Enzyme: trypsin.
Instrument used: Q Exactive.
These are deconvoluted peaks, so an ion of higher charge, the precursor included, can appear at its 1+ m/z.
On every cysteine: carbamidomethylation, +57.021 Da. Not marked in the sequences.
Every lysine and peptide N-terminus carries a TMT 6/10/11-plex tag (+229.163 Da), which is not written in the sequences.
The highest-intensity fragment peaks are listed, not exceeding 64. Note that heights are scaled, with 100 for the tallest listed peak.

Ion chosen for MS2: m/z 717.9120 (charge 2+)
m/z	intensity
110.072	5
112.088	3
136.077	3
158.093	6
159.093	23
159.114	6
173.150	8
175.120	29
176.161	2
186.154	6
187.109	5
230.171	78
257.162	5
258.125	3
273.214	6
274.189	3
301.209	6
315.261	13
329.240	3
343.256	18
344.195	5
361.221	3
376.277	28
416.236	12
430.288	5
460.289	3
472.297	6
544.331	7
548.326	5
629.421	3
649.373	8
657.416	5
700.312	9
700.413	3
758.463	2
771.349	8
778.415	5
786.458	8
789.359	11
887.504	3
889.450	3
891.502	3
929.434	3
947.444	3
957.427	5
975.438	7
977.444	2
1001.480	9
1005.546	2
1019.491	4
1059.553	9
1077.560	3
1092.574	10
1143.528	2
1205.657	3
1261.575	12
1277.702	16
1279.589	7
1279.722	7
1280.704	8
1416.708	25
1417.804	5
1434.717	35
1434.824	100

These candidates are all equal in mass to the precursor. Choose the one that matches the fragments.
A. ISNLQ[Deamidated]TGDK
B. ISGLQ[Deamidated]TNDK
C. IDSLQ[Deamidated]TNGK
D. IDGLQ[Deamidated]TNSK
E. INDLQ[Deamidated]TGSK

Answer: A

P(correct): 0.99
Fragment matches:
1434.82	p
230.17	intact tag
376.28	y1
343.26	b1
315.26	a1
1092.57	y8
1059.55	b8
786.46	b5
649.37	y4
544.33	b3
548.33	y3
778.42	y5
657.42	b4
430.29	b2
629.42	a4
891.50	y6
887.50	b6
758.46	a5
1005.55	y7